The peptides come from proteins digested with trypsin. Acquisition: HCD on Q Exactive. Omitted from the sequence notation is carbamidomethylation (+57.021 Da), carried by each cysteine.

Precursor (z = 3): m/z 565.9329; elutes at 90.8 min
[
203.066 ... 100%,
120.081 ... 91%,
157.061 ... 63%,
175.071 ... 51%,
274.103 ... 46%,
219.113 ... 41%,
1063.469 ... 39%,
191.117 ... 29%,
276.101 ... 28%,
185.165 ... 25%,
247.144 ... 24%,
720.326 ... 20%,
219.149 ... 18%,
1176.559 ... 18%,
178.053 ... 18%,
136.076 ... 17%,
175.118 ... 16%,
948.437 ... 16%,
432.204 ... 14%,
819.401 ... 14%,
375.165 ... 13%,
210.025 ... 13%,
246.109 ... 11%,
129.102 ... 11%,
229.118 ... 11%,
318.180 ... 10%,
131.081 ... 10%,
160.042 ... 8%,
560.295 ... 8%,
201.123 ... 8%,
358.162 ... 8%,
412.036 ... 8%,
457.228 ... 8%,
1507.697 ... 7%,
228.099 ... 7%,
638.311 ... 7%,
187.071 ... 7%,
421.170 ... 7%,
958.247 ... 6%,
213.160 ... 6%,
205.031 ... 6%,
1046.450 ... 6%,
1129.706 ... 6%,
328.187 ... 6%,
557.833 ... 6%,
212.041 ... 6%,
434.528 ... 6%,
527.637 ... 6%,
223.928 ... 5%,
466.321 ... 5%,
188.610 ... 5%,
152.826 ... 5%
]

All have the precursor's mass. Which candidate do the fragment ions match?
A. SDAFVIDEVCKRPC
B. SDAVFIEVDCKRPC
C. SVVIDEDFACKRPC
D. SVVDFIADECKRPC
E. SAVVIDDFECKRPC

Select A (SDAFVIDEVCKRPC). b and y ions that find a matching peak: 12 for A, 8 for B, 4 for C, 4 for D and 4 for E.

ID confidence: 99%
Fragment annotation: [(276.10, "y2 +PC"), (432.20, "y3 +R"), (560.30, "y4 +K"), (720.33, "y5 +C"), (819.40, "y6 +V"), (948.44, "y7 +E"), (1063.47, "y8 +D"), (1176.56, "y9 +I"), (638.31, "y10++ +V"), (203.07, "b2 +SD"), (274.10, "b3 +A"), (421.17, "b4 +F"), (1046.45, "y8-NH3"), (175.07, "a2"), (246.11, "a3"), (185.17, "internal-VI-CO"), (187.07, "internal-DA"), (191.12, "internal-AF-CO"), (201.12, "internal-ID-CO"), (213.16, "internal-VI"), (219.11, "internal-AF"), (219.15, "internal-FV-CO"), (229.12, "internal-ID"), (247.14, "internal-FV"), (318.18, "internal-AFV"), (328.19, "internal-VID"), (358.16, "internal-IDE"), (457.23, "internal-VIDE"), (120.08, "imm F")]